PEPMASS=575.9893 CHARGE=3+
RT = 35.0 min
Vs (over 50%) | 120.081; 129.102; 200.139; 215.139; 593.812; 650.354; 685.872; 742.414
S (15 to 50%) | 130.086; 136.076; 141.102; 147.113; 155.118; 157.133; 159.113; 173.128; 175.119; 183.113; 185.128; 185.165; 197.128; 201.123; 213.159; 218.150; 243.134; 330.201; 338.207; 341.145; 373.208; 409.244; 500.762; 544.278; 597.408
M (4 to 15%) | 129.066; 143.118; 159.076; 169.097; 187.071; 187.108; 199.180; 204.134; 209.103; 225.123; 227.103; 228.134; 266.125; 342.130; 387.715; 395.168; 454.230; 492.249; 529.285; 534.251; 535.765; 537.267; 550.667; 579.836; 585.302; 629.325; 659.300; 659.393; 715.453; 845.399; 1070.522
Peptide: EILAIVSPEDISQRR (confident)
Modified residues: none | Molecular formula: C74H128N22O25 | Calculated monoisotopic mass: 1724.9421 Da | Error: +2.3 ppm | Intensity explained: 57% | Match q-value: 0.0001 | From protein: Putative acetyltransferase (VSAL_I0168, B6EPC5) | Protein's organism: Aliivibrio salmonicida | Precursor neutral mass: 1724.946 Da | Order not fixed by the main ion series: E1-I2, P8-E9, I11-R14
Peaks accounted for: a2 at 215.14, y10^2+ at 593.81, y12^2+ at 685.87, y11^2+ at 650.35, y13^2+ at 742.41, internal IV-CO at 185.17, y9^2+ at 544.28, b3-H2O at 338.21, y1 at 175.12, b2 at 243.13, y5^2+ at 330.20, y8^2+ at 500.76, internal LA at 185.13, internal LA-CO at 157.13, internal IS-H2O at 183.11, internal IS at 201.12, internal IV at 213.16, internal IS-CO at 173.13, b4-H2O at 409.24, internal VS-CO at 159.11, internal PE at 227.10, y8-NH3^2+ at 492.25, b2-H2O at 225.12, y5 at 659.39, y10-NH3^2+ at 585.30, y6^2+ at 387.72, internal VS at 187.11, internal PED at 342.13, internal VS-H2O at 169.10, y4-NH3 at 529.29, y9-NH3^2+ at 535.77, y9-NH3 at 1070.52

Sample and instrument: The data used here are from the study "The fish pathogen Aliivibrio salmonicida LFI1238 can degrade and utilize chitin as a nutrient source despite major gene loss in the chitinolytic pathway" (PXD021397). This one is from Aliivibrio salmonicida LFI1238. Sample conditions: strain: LFI1238; medium: minimal medium with 1% beta-chitin as sole carbon source; time: mid-exponential phase. Enzyme: trypsin. MS/MS on Q Exactive, fragmentation by HCD.